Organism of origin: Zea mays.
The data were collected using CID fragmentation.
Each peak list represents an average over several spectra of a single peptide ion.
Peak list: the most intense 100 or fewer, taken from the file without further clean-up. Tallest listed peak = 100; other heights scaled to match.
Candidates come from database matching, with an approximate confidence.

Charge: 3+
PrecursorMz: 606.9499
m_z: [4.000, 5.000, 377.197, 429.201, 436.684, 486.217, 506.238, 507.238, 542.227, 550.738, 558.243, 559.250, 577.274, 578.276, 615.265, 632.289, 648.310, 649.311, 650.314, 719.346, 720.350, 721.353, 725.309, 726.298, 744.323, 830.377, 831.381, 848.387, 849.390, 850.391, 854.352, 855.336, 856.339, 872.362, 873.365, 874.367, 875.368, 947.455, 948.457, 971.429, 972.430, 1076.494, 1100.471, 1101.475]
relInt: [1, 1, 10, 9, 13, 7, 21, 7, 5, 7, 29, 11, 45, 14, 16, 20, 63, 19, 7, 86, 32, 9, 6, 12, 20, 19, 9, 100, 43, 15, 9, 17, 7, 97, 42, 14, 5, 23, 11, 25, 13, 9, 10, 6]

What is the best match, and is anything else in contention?
KDNAEGQEVEAAAEETK (99%)

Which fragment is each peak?
y8	848.39
b8	872.36
y7	719.35
y6	648.31
y5	577.27
y8 M+1	849.39
b8 M+1	873.37
y7 M+1	720.35
b5	558.24
b9	971.43
y9	947.46
y4	506.24
y8-18	830.38
y6 M+1	649.31
b8-17	855.34
b6	615.27
y8 M+2	850.39
b8 M+2	874.37
y5 M+1	578.28
b9 M+1	972.43
b8^2+	436.68
b7-17	726.30
b5 M+1	559.25
y9 M+1	948.46
y3	377.20
b10	1100.47
b4	429.20
y8-18 M+1	831.38
y7 M+2	721.35
b8-18	854.35
y10	1076.49
b8-17 M+1	856.34
b10^2+	550.74
y4 M+1	507.24
b9^2+	486.22
y6 M+2	650.31
b7-18	725.31
b10 M+1	1101.48
b10-17^2+	542.23
b8 M+3	875.37

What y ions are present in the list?
y3, y4, y5, y6, y7, y8, y9 and y10.